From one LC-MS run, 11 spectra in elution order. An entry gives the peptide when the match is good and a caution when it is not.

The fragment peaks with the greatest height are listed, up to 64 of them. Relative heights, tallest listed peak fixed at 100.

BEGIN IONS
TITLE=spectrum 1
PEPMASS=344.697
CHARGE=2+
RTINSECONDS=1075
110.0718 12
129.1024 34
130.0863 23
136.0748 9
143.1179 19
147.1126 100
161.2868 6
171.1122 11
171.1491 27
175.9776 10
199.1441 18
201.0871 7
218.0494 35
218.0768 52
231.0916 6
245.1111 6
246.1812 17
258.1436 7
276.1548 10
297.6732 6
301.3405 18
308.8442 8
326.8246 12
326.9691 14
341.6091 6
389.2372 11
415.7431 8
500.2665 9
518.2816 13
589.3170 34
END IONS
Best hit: unassigned
Observed mass: 687.379 Da

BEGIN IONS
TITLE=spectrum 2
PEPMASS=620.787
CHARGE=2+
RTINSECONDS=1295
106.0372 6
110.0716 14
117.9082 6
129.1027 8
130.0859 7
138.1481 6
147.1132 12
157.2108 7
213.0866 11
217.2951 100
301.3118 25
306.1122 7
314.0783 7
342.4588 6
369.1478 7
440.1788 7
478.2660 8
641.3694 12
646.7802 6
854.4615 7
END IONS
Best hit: no peptide assigned
Observed mass: 1239.559 Da

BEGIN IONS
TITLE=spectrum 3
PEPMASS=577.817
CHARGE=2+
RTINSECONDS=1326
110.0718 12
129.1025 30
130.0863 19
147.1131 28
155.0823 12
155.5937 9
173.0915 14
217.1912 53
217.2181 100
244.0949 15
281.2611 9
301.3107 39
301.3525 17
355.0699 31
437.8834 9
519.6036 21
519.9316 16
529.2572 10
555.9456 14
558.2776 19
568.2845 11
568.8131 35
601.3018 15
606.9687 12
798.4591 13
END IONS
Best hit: no reliable match
Observed mass: 1153.619 Da

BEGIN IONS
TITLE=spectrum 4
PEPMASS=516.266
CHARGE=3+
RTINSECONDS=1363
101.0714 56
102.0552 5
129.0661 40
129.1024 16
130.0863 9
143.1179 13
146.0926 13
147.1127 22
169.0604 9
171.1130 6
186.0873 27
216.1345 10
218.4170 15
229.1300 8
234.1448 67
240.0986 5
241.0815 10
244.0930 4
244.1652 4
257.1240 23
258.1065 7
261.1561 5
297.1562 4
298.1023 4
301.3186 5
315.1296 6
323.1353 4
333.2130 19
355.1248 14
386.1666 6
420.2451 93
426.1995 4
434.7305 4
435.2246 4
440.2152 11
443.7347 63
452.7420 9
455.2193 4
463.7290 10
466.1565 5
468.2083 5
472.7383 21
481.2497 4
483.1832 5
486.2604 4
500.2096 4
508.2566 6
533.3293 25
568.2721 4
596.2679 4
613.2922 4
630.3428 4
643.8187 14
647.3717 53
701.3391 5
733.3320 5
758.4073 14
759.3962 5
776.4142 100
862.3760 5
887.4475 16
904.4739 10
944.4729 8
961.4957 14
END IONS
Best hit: unassigned
Observed mass: 1545.776 Da
Some peaks fit a peptide that may have been co-isolated: AGQENISVSK, charge 2, m/z 516.77; its peaks: b2 129.0661, y1 147.1127, y2 234.1448, b3 257.1240, y3 333.2130, b4 386.1666, y4 420.2451, b5 500.2096, y5 533.3293, b6 613.2922, y6 647.3717, y7 776.4142, y8 904.4739, y9 961.4957

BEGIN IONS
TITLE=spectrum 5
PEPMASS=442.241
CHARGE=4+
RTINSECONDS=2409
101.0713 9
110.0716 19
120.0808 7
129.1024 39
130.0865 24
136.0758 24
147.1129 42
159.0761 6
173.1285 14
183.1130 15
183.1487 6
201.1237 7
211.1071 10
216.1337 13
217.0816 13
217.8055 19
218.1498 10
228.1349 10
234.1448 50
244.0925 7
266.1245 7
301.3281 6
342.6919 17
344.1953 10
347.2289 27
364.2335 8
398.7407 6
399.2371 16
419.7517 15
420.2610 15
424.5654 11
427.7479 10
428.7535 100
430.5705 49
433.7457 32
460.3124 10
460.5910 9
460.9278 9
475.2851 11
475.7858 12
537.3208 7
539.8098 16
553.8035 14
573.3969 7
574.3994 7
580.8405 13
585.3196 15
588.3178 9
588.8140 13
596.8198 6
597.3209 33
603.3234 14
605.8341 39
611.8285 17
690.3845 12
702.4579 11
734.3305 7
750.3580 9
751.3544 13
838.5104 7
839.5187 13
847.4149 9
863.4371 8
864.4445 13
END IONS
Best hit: VTDAPIHTTRDELVAK (prob. 80%)
Observed mass: 1764.935 Da
Annotation:
  110.0716 H immonium
  129.1024 y1-H2O
  130.0865 y1-NH3
  147.1129 y1
  173.1285 a2
  183.1130 b2-H2O
  201.1237 b2
  218.1498 y2
  460.5910 y12+++
  460.9278 y12+++ iso1
  585.3196 y10++
  597.3209 b6
  690.3845 y12++

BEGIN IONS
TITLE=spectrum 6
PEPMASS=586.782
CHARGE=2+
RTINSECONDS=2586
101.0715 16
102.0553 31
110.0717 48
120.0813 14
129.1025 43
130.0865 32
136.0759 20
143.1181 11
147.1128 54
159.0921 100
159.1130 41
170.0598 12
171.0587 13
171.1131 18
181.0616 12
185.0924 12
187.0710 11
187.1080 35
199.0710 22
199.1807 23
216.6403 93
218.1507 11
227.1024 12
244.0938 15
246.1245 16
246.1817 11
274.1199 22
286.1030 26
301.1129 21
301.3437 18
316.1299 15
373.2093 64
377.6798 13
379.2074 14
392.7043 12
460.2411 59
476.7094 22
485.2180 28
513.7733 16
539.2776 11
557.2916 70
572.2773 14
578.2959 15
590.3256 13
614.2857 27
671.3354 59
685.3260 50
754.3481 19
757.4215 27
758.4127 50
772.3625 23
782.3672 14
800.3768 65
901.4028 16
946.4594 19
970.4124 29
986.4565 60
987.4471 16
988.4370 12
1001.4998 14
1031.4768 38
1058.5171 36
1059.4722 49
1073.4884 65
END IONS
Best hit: VSWENPSPEK (prob. 90%)
Observed mass: 1171.549 Da
Residues the ladder does not order: P8-E9
Annotation:
  102.0553 E immonium
  129.1025 y1-H2O
  130.0865 y1-NH3
  147.1128 y1
  159.0921 W immonium
  159.1130 a2
  185.0924 internal PS
  187.1080 b2
  227.1024 internal PE
  244.0938 internal EN
  246.1245 internal SW-CO
  274.1199 internal SW
  316.1299 internal WE
  373.2093 y3
  460.2411 y4
  485.2180 y8-NH3++
  539.2776 y5-H2O
  557.2916 y5
  671.3354 y6
  782.3672 y7-H2O
  800.3768 y7
  986.4565 y8
  1073.4884 y9

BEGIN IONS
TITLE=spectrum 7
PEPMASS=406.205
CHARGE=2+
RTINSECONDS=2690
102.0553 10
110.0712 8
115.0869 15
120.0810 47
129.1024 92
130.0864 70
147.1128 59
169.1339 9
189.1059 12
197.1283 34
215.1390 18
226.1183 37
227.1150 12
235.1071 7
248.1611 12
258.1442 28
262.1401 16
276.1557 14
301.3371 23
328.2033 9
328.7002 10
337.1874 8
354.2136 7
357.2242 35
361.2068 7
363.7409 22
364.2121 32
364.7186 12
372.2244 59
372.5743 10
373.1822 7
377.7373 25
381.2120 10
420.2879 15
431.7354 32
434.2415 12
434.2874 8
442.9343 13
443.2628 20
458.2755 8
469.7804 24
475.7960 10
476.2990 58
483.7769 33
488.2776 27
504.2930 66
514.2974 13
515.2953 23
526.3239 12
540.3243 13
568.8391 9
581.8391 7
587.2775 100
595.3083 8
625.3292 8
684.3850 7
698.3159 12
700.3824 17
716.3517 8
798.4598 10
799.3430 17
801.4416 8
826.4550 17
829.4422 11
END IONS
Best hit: LCSFVDK (prob. 80%)
Observed mass: 810.395 Da
Annotation:
  120.0810 F immonium
  129.1024 y1-H2O
  130.0864 y1-NH3
  147.1128 y1
  189.1059 a2
  262.1401 y2
  361.2068 y3
  595.3083 y5
  698.3159 y6

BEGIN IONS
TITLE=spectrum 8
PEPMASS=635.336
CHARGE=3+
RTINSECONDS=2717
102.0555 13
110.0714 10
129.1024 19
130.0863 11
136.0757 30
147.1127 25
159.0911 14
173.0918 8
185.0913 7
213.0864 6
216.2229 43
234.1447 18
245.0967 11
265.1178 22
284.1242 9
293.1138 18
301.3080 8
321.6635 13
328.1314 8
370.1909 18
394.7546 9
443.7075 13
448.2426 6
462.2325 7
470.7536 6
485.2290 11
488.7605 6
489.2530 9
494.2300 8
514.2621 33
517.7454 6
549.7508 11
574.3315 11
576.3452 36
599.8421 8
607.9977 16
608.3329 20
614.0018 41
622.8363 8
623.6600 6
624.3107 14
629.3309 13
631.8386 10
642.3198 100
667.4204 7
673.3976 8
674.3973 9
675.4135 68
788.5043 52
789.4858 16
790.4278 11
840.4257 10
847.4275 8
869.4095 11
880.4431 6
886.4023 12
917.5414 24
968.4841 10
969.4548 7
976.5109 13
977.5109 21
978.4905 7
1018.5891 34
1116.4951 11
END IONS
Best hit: ERLDQPM[Oxidation]TEIVSRVSK (prob. 99%)
From protein: Ubiquitin-like modifier-activating enzyme 1 (Uba1, Q02053)
Observed mass: 1902.986 Da
Residues the ladder does not order: E1-D4, S12-V14
Annotation:
  102.0555 a1
  129.1024 y1-H2O
  130.0863 y1-NH3
  147.1127 y1
  234.1447 y2
  245.0967 internal PM[Oxidation]
  321.6635 b5++
  370.1909 b6++
  394.7546 y7++
  443.7075 b7++
  485.2290 b8-H2O++
  494.2300 b8++
  514.2621 b4
  549.7508 b9-H2O++
  576.3452 y5
  599.8421 y11-CH4SO++
  614.0018 parent-CH4SO+++
  622.8363 y11-H2O++
  624.3107 b5-H2O
  629.3309 parent-H2O+++
  631.8386 y11++
  642.3198 b5
  675.4135 y6
  788.5043 y7
  886.4023 b7
  917.5414 y8
  1018.5891 y9
  1116.4951 b9

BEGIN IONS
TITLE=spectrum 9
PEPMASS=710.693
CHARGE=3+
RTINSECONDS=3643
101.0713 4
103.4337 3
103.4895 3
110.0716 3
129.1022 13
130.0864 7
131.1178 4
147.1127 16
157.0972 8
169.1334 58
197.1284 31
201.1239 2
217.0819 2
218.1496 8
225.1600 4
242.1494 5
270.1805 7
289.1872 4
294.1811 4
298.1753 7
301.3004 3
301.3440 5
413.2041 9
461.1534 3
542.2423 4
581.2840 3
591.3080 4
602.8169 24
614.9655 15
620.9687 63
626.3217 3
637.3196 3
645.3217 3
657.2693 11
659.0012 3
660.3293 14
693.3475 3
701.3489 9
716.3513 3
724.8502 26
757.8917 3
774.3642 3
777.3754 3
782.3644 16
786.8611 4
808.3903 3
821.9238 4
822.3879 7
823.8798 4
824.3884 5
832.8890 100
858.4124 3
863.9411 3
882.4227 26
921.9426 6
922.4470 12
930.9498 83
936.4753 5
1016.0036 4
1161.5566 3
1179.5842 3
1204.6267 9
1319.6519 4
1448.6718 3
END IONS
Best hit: no reliable match
Observed mass: 2129.057 Da

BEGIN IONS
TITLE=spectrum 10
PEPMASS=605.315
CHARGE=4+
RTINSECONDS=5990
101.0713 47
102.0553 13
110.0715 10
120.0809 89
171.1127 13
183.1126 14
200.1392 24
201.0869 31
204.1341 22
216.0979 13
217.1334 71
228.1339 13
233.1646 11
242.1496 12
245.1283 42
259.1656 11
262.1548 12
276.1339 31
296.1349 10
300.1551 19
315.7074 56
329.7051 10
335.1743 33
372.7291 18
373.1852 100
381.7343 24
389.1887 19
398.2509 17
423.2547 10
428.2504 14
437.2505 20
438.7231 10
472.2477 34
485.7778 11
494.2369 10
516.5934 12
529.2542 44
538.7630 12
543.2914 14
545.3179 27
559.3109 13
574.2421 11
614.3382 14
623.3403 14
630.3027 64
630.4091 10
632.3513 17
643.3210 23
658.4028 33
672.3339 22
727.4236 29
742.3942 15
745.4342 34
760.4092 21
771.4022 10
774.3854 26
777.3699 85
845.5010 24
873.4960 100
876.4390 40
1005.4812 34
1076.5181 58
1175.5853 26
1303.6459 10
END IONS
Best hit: not identified
Observed mass: 2417.231 Da
Some peaks fit a peptide that may have been co-isolated: IQRFLSQPFQVAEVFTGHMGK, charge 4, m/z 605.82; its peaks: y2 204.1341, b2 242.1496, y3 335.1743, b3 398.2509, y5 529.2542, b4 545.3179, y6 630.3027, b5 658.4028, b6 745.4342, y7 777.3699, b7 873.4960, y8 876.4390, y9 1005.4812, y10 1076.5181, y11 1175.5853, y12 1303.6459

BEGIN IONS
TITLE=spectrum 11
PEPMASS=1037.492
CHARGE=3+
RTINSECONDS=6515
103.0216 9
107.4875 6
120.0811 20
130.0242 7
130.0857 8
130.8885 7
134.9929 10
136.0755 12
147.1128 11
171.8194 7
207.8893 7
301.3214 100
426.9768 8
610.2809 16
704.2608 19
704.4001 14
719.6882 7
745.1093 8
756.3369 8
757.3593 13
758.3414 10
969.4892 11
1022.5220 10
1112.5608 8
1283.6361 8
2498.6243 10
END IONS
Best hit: no reliable match
Observed mass: 3109.454 Da

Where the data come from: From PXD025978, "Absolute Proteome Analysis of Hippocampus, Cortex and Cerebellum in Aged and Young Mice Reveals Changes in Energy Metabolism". This sample is of Mus musculus origin. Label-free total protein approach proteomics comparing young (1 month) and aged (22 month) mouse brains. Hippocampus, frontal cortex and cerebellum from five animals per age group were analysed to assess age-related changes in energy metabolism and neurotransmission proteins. The sample: strain: C57BL/10J; extract: SDS lysate, MED FASP LysC and trypsin digest. Digestion of the proteins employed trypsin. The fragmentation method was HCD, and the measurements were made on Q Exactive HF.